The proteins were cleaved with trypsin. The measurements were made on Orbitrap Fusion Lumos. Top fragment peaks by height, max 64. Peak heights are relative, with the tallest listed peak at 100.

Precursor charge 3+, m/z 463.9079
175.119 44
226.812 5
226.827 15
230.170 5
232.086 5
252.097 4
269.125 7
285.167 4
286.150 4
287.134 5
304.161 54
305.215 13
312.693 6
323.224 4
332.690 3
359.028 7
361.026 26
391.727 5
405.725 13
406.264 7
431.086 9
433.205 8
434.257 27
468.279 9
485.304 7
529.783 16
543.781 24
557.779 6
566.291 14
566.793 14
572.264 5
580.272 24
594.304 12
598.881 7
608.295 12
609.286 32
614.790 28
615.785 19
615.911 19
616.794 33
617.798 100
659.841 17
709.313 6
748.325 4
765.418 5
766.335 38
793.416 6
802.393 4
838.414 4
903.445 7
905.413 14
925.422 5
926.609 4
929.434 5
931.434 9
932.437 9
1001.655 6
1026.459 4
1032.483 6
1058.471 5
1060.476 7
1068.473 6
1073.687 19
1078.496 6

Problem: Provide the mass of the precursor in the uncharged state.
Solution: By the relation M = (m/z − 1.00728) × 3, M is 1388.702 Da.

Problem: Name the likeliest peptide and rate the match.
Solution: [+304.2071]-YRGEFEER, probability 99%

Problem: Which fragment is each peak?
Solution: y1 175.119; y2-H2O 286.150; y2-NH3 287.134; y2 304.161; intact tag 305.215; b2++ 312.693; b3-NH3++ 332.690; b4++ 405.725; y3 433.205; b1 468.279; b6++ 543.781; y4 580.272; b7++ 608.295; y5 709.313; y6-H2O 748.325; y6 766.335; b4-NH3 793.416; y7-NH3 905.413